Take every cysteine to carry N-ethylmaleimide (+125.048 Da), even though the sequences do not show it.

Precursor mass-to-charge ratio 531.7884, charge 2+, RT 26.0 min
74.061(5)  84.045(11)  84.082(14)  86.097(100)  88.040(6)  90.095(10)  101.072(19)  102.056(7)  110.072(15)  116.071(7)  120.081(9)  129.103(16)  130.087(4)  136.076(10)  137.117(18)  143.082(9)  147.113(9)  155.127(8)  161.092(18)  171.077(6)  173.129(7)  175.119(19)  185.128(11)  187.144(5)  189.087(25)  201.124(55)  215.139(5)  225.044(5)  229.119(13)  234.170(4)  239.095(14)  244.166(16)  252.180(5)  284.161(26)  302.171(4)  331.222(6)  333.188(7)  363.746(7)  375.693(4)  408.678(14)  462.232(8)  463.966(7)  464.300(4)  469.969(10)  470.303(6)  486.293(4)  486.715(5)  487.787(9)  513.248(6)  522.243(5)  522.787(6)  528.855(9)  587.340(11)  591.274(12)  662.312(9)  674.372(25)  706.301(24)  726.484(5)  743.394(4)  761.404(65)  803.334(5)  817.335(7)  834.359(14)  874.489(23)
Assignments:
mz,ion
185.13,y1+ +R[Label:13C(6)15N(4)]
486.29,y4+ +TTV
587.34,y5+ +T
674.37,y6+ +S
761.40,y7+ +S
874.49,y8+ +I
189.09,b2+ +ST
302.17,b3+ +I
743.39,y7-H2O+
171.08,b2-H2O+
284.16,b3-H2O+
161.09,a2+
522.79,prec-H2O++
74.06,Imm-T
86.10,Imm-L/I
Peptide call: STISSTTTVR[Label:13C(6)15N(4)]
Est. probability: 99%
Runners-up: none
PTMs: a heavy SILAC label on R10
Mass error: +2.8 ppm
Cleavages seen: 6 of 9
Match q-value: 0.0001
Protein: 205 kDa microtubule-associated protein (Map205, P23226)
Residues: 991-1000
Measured neutral mass: 1061.562 Da
Order taken from the database: S1-T2, T7-V9

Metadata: Source species: Drosophila melanogaster. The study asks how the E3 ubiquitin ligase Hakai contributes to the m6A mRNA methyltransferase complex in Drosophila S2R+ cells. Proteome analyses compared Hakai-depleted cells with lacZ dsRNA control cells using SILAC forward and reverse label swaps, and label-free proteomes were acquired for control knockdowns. Sample conditions: strain: S2R+; material: cells; silac mix: Hakai knockdown (heavy) vs lacZ control knockdown (light), forward. Digest: trypsin. The instrument in this experiment was Q Exactive Plus; ions were fragmented by HCD.